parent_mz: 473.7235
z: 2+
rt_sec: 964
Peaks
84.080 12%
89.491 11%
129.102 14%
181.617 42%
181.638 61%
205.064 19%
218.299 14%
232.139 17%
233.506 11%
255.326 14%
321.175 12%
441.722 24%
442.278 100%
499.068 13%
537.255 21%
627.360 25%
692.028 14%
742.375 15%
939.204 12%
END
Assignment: M[+15.9949]GDGQPIGR (confidence 99%)
Mods: oxidation on M1 | Molecular formula: C37H63N13O14S | Monoisotopic mass: 945.4338 Da | Intensity explained: 39% | Backbone bonds with an ion: 4 of 8 | Observed mass: 945.432 Da
Fragment annotation: b2+ at 205.064, y2+ at 232.139, y4+ at 442.278, y6+ at 627.360, y7+ at 742.375

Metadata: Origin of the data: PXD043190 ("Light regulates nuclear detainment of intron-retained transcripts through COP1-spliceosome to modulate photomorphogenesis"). The biological source of the sample is Arabidopsis thaliana. Experimental condition: genotype: DCS1 overexpression (YFP tag); treatment: immunoprecipitation bait DCS1 (YFP tag). Protease: trypsin. Mass spectrometer Orbitrap Fusion, fragmentation HCD.